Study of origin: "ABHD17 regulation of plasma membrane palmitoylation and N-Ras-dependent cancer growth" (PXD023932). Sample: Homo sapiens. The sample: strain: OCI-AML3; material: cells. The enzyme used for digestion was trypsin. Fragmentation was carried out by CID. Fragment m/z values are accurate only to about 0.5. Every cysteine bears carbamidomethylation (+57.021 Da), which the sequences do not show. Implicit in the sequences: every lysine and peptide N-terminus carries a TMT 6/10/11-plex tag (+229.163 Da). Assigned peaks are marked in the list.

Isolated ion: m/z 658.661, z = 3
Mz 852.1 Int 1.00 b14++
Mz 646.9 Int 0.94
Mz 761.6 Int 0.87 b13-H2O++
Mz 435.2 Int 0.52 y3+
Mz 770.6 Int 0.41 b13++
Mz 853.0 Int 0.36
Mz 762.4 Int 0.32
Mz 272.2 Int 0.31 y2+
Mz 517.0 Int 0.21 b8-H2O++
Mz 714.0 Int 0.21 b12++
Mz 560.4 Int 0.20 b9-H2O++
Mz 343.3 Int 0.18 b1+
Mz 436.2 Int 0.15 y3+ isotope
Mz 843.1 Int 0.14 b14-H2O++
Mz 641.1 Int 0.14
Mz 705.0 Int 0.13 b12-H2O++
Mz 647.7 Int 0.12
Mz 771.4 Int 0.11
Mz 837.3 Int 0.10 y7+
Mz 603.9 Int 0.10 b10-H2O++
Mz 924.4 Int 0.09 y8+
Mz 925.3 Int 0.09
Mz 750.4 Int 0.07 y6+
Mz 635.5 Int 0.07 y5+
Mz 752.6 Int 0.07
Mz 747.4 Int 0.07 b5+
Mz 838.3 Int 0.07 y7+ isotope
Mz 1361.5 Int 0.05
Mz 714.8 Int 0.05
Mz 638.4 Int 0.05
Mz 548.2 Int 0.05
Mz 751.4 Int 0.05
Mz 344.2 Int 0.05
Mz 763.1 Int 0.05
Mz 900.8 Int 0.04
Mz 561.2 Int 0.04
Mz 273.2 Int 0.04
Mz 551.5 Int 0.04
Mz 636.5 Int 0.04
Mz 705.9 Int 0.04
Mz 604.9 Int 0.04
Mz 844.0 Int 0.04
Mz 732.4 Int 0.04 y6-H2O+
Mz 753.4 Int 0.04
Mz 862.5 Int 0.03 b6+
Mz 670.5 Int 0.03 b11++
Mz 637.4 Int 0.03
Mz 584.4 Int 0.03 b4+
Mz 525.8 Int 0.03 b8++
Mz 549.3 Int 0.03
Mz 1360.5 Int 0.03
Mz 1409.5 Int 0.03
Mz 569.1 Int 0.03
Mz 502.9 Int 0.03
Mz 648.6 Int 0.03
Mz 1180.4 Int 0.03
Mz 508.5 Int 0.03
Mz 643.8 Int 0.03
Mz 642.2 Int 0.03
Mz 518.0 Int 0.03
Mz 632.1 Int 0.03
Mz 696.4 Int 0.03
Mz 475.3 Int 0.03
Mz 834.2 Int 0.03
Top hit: LPGSYDSTSSDSLYPR, 90%
Mods: only the fixed ones | Formula: C83[13C]4H133N20[15N]O31 | Calculated mass: 1972.9581 Da | Backbone bonds with an ion: 11 of 15 | From protein: Linker for activation of T-cells family member 1 (LAT, O43561) | Residues the ladder does not order: P2-S4, S7-T8, P15-R16